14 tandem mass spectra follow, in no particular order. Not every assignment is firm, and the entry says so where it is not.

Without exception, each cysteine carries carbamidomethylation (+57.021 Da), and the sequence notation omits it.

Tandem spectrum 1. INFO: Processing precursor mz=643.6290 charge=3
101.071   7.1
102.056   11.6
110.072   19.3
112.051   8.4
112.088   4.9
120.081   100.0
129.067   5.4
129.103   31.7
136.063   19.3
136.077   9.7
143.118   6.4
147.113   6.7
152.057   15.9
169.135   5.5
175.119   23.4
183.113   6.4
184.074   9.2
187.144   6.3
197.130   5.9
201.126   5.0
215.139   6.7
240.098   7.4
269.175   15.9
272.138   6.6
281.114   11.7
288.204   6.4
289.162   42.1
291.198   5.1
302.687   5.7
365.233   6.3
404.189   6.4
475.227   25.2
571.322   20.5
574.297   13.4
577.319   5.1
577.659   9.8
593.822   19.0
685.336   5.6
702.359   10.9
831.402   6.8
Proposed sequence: LTLNGFS[+79.9663]DGLEQVADNR - 95%; or LT[+79.9663]LNGFSDGLEQVADNR - 5%
These differ only in where the modification sits.
Precursor error: -1.3 ppm
Intensity explained: 51%
Fragment ions, assuming the first: y1 (175.119), y2 (289.162), y3 (404.189), y4 (475.227), y5 (574.297), y6 (702.359), y7 (831.402), b2 (215.139), y2-17 (272.138), b2-18 (197.130), a2 (187.144), imm Q (101.071), imm E (102.056), imm R-17 (112.088), imm F (120.081)

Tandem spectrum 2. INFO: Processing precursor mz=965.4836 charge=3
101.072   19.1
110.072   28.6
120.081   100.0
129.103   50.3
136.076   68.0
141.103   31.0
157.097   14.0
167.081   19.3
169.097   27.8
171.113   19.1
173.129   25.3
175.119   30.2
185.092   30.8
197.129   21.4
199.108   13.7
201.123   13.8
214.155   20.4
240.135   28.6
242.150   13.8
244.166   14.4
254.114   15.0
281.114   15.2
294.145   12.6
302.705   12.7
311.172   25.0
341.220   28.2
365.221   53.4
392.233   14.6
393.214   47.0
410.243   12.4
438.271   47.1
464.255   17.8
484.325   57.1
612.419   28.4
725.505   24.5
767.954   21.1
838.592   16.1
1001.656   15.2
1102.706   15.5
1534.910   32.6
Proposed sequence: QLSVAESMS[+79.9663]PSYPTSFTYLLKPVLR - 45%; or QLSVAES[+79.9663]MSPSYPTSFTYLLKPVLR - 15%; or QLSVAESMSPS[+79.9663]YPTSFTYLLKPVLR - 15%; or QLS[+79.9663]VAESMSPSYPTSFTYLLKPVLR - 10%
These differ only in where the modification sits.
Fragment ions, assuming the first: y1 (175.119), y4 (484.325), y5 (612.419), y6 (725.505), y7 (838.592), y8 (1001.656), y9 (1102.706), y13 (1534.910), y13^2+ (767.954), b2 (242.150), b3-18 (311.172), b4-18 (410.243), a1 (101.072), a2 (214.155), internal-PS-28 (157.097), internal-PS-18 (167.081), internal-VA (171.113), internal-LS-28 (173.129), internal-PS (185.092), internal-PV (197.129), internal-PT (199.108), internal-LS (201.123), imm F (120.081), imm Y (136.076)

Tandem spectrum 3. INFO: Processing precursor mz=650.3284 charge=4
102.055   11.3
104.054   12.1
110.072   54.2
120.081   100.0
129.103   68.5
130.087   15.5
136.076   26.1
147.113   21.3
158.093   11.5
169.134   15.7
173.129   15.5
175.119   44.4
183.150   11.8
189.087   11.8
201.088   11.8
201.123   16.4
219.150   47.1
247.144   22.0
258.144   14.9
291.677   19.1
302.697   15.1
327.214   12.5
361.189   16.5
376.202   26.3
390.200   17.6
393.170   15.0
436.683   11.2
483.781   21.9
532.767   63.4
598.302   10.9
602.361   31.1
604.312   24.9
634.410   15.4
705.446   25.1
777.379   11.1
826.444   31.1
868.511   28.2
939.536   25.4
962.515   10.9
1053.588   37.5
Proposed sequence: RRSS[+79.9663]LVVADMPVPPHVSSPMVEK - 45%; or RRS[+79.9663]SLVVADMPVPPHVSSPMVEK - 40%
These differ only in where the modification sits.
Fragment ions, assuming the first: y1 (147.113), y7 (777.379), y11^2+ (604.312), b6^2+ (390.200), b9^2+ (532.767), y1-18 (129.103), y1-17 (130.087), y2-18 (258.144), b5-98^2+ (291.677), b9-98^2+ (483.781), imm E (102.055), imm M (104.054), imm H (110.072)

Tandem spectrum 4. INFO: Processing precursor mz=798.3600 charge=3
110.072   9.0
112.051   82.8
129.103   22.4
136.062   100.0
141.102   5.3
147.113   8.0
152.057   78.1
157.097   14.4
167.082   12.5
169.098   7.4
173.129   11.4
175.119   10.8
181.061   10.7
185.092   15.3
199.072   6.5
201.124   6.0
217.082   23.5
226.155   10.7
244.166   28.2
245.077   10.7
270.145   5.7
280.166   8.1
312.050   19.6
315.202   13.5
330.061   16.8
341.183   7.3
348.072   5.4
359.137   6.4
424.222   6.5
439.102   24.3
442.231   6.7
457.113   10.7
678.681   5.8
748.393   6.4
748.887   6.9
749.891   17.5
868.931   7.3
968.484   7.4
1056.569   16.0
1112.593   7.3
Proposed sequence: DEPSLEEAQTT[+79.9663]PAKKEEDAPK - 70%; or DEPSLEEAQT[+79.9663]TPAKKEEDAPK - 20%
These differ only in where the modification sits.
Fragment ions, assuming the first: y1 (147.113), y2 (244.166), y3 (315.202), y10 (1112.593), b2 (245.077), y1-18 (129.103), y2-18 (226.155), y14-98^2+ (748.393), a2 (217.082)

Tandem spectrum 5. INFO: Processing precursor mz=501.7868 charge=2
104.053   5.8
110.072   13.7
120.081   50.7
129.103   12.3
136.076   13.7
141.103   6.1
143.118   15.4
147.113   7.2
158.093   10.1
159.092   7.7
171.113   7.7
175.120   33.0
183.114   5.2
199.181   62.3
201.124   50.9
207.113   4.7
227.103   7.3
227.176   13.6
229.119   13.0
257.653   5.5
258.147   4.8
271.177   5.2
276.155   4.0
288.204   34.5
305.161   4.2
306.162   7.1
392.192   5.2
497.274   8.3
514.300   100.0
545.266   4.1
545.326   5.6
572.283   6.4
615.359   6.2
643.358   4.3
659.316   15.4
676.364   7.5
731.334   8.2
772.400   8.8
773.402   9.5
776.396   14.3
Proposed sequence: LIFDPELR - 98%
Precursor error: +4.4 ppm
Intensity explained: 58%
Fragment ions: y1 (175.120), y2 (288.204), y4 (514.300), y4^2+ (257.653), y6 (776.396), b2 (227.176), y1-17 (158.093), y2-17 (271.177), y4-17 (497.274), y5-18^2+ (306.162), a2 (199.181), internal-PE (227.103), imm F (120.081)

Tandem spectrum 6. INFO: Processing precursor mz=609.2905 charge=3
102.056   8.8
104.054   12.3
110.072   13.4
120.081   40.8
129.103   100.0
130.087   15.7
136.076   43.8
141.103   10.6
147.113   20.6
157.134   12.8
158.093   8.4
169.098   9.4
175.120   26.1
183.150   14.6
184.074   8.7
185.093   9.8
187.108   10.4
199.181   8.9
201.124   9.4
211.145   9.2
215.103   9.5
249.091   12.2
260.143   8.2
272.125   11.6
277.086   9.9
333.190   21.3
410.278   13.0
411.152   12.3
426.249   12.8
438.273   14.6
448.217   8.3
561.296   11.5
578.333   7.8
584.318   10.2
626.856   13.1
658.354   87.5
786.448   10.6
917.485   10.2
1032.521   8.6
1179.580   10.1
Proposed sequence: M[+15.9949]EGVDVFDMKPLDASR - 99%
Precursor error: +6.0 ppm
Intensity explained: 43%
Fragment ions: y1 (175.120), y3 (333.190), y4 (448.217), y5 (561.296), y6 (658.354), y7 (786.448), y8 (917.485), y9 (1032.521), y10 (1179.580), b2 (277.086), y1-17 (158.093), a2 (249.091), internal-GVD (272.125), imm E (102.056), imm M (104.054), imm F (120.081)

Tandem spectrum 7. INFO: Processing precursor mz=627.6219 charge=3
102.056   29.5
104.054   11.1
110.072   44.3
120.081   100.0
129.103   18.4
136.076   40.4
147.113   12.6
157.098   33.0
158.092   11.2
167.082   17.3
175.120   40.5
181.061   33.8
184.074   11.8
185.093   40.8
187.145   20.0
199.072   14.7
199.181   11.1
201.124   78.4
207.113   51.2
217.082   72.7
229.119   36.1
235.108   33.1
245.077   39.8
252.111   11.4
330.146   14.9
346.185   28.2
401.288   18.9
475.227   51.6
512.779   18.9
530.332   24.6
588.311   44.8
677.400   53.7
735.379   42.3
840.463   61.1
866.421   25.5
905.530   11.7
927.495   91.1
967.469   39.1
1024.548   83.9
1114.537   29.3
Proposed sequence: DETGLNHFTMFIENGR - 99%
Precursor error: -4.5 ppm
Intensity explained: 42%
Fragment ions: y1 (175.120), y3 (346.185), y4 (475.227), y5 (588.311), y6 (735.379), y7 (866.421), y8 (967.469), y9 (1114.537), b2 (245.077), y1-17 (158.092), a2 (217.082), imm E (102.056), imm M (104.054), imm H (110.072), imm F (120.081)

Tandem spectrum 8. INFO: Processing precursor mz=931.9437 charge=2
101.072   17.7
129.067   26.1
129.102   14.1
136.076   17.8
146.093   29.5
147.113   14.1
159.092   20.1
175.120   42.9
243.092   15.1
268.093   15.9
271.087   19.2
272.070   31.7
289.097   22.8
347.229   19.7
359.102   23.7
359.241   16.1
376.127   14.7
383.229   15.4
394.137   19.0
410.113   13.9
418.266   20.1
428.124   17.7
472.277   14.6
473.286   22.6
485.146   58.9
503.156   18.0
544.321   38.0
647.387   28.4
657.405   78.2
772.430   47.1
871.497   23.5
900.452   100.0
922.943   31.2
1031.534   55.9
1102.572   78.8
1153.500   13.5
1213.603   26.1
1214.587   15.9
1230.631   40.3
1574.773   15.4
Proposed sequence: QCSSGLQACVDIANAIR - 99%
Precursor error: -2.5 ppm
Intensity explained: 58%
Fragment ions: y1 (175.120), y3 (359.241), y4 (473.286), y5 (544.321), y6 (657.405), y7 (772.430), y8 (871.497), y9 (1031.534), y10 (1102.572), y11 (1230.631), y15 (1574.773), b2 (289.097), b3 (376.127), y11-17 (1213.603), b2-18 (271.087), b2-17 (272.070), b3-17 (359.102), b5-17 (503.156), a1 (101.072), p-18^2+ (922.943)

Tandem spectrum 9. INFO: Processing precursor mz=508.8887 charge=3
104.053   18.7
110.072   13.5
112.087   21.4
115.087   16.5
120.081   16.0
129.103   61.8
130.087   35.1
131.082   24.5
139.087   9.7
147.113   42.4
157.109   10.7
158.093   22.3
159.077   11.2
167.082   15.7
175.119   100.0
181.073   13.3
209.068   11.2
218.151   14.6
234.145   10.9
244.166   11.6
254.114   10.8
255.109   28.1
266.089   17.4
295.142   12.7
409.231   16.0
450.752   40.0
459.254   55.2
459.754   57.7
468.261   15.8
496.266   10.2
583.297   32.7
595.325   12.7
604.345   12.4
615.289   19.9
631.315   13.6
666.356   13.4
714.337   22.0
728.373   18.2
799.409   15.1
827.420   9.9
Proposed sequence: SAS[+79.9663]DGTVLMSSPHR - 70%; or SASDGT[+79.9663]VLMSSPHR - 20%; or S[+79.9663]ASDGTVLMSSPHR - 10%
These differ only in where the modification sits.
Fragment ions, assuming the first: y1 (175.119), y3 (409.231), y4 (496.266), y5 (583.297), y6 (714.337), y7 (827.420), b2 (159.077), y1-18 (157.109), y1-17 (158.093), a2 (131.082), imm M (104.053), imm H (110.072), imm R-17 (112.087)

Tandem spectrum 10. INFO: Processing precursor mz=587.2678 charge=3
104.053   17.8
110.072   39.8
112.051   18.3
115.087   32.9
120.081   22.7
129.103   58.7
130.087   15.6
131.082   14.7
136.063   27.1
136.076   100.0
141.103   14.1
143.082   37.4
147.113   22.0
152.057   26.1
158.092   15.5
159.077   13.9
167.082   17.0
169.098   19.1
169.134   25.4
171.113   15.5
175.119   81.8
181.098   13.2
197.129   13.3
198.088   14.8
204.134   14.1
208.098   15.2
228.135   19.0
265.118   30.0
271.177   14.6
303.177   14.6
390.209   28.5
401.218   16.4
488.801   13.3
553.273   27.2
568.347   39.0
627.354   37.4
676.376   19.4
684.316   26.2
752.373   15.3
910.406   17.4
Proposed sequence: GTS[+79.9663]ATRVPPEMYGSAR - 65%; or GTSAT[+79.9663]RVPPEMYGSAR - 25%
These differ only in where the modification sits.
Fragment ions, assuming the first: y1 (175.119), y4 (390.209), y5 (553.273), y6 (684.316), y8 (910.406), b2 (159.077), y1-17 (158.092), y14-98^2+ (752.373), a2 (131.082), imm M (104.053), imm Y (136.076)

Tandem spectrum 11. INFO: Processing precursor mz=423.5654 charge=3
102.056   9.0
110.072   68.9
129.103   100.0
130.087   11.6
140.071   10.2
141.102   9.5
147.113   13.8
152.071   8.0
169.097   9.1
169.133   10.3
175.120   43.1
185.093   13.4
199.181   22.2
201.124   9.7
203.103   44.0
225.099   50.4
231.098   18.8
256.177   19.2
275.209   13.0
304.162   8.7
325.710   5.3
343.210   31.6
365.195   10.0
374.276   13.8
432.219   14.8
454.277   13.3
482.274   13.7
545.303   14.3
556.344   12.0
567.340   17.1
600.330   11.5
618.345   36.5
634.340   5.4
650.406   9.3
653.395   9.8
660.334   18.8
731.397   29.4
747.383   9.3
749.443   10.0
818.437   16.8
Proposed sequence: LISHSPGPHPAR - 90%
Precursor error: -3.3 ppm
Intensity explained: 27%
Fragment ions: y1 (175.120), y3 (343.210), y6 (634.340), y7 (731.397), y8 (818.437), a2 (199.181), imm H (110.072)

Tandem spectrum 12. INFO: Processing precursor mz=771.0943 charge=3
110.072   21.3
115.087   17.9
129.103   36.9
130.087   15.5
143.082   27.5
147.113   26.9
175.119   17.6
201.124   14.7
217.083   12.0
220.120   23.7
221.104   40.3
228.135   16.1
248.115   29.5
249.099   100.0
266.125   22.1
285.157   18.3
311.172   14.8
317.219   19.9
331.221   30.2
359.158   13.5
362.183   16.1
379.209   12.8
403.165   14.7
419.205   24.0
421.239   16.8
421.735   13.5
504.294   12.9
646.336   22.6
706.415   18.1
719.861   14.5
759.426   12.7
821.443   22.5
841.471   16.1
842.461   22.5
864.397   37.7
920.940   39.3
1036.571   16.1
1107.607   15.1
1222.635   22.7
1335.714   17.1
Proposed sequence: QHLGINLTVIDASKDFLEGLK - 99%
Precursor error: +1.2 ppm
Intensity explained: 56%
Fragment ions: y1 (147.113), y3 (317.219), y6 (706.415), y7 (821.443), y9 (1036.571), y10 (1107.607), y11 (1222.635), y12 (1335.714), b2 (266.125), b3 (379.209), y1-18 (129.103), y1-17 (130.087), b2-18 (248.115), b2-17 (249.099), b3-17 (362.183), b4-17 (419.205), b6-17 (646.336), internal-TV (201.124), internal-IN (228.135), internal-GIN (285.157), imm H (110.072)

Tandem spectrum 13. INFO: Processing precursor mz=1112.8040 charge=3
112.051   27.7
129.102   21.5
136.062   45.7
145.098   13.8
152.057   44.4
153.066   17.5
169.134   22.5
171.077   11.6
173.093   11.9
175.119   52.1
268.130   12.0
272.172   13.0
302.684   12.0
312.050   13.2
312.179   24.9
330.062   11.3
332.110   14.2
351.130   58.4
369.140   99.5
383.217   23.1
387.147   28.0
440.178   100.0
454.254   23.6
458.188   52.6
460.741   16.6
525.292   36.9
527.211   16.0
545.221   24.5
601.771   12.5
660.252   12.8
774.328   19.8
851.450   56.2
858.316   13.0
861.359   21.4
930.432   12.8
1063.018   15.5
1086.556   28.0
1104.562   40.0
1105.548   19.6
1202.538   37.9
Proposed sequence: [-17.0265]-QSSTASDESVEAVSPTSSAGGTDPSS[+79.9663]PTQAAAHR - 90%
Precursor error: -4.8 ppm
Intensity explained: 63%
Fragment ions: y1 (175.119), y2 (312.179), y3 (383.217), y4 (454.254), y5 (525.292), y8 (851.450), y11 (1202.538), y11^2+ (601.771), b4 (387.147), b5 (458.188), b6 (545.221), b7 (660.252), y9-98^2+ (460.741), y11-98 (1104.562), b4-18 (369.140), b5-18 (440.178), b6-18 (527.211), b9-18 (858.316), a2 (171.077), internal-TA-28 (145.098), internal-TA (173.093), internal-SDE (332.110)

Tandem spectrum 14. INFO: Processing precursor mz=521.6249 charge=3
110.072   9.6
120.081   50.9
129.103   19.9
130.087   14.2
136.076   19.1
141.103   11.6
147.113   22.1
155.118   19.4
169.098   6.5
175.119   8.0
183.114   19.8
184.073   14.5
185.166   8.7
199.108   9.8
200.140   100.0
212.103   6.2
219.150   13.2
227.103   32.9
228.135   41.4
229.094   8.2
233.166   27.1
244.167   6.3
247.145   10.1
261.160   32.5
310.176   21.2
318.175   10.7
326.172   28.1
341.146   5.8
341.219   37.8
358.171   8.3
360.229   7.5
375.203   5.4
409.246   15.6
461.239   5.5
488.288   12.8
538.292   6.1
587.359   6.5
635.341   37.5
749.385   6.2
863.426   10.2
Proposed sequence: NILFVINNPEVYK - 99%
Precursor error: +1.6 ppm
Intensity explained: 83%
Fragment ions: y1 (147.113), y2 (310.176), y3 (409.246), y4 (538.292), y5 (635.341), y5^2+ (318.175), y6 (749.385), y7 (863.426), b2 (228.135), b3 (341.219), b4 (488.288), b5 (587.359), y1-18 (129.103), y1-17 (130.087), a2 (200.140), internal-PE-28 (199.108), internal-NP (212.103), internal-FV-28 (219.150), internal-PE (227.103), internal-NN (229.094), internal-LF-28 (233.166), internal-FV (247.145), internal-LF (261.160), internal-PEV (326.172), internal-NPE (341.146), internal-LFV (360.229), imm F (120.081), imm Y (136.076)

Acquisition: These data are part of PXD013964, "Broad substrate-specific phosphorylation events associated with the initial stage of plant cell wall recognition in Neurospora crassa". This one is from Neurospora crassa. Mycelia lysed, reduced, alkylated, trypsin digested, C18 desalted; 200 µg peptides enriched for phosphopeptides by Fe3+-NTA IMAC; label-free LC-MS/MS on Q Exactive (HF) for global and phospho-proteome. Digested with trypsin.